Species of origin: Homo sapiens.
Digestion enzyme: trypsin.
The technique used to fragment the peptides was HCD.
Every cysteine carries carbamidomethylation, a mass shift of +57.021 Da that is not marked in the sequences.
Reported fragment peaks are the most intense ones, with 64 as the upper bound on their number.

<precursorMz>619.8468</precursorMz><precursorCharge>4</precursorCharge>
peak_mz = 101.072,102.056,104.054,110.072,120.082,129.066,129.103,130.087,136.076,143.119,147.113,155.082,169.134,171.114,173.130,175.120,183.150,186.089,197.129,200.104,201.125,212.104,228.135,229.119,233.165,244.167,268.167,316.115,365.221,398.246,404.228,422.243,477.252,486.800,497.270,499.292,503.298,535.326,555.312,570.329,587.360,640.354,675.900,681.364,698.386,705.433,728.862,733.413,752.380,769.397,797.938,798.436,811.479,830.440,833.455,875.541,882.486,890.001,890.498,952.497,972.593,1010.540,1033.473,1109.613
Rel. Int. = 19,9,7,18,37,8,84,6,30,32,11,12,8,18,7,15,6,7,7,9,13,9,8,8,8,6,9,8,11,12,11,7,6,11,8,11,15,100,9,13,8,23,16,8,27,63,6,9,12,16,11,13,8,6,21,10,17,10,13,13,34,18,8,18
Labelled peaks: immonium Q = 101.07, immonium E = 102.06, immonium H = 110.07, y1 = 175.12, internal AED = 316.12, y3 = 404.23, b10-H2O++ = 497.27, b5 = 499.29, y4 = 503.30, y9++ = 555.31, b6 = 570.33, y5 = 640.35, y11++ = 675.90, b7-NH3 = 681.36, b7 = 698.39, y12++ = 733.41, y6-NH3 = 752.38, y6 = 769.40, b15++ = 797.94, b15++ iso1 = 798.44, b8 = 811.48, y14++ = 833.46, y7 = 882.49, y15++ = 890.00, y15++ iso1 = 890.50, y8 = 1010.54, y9 = 1109.61
Peptide call: KAVEAAQLAEDLKVQLEHVQTR, probability 99%
Calculated mass: 2475.3445 Da; Error: +5.5 ppm; Intensity explained: 37%; Species: Homo sapiens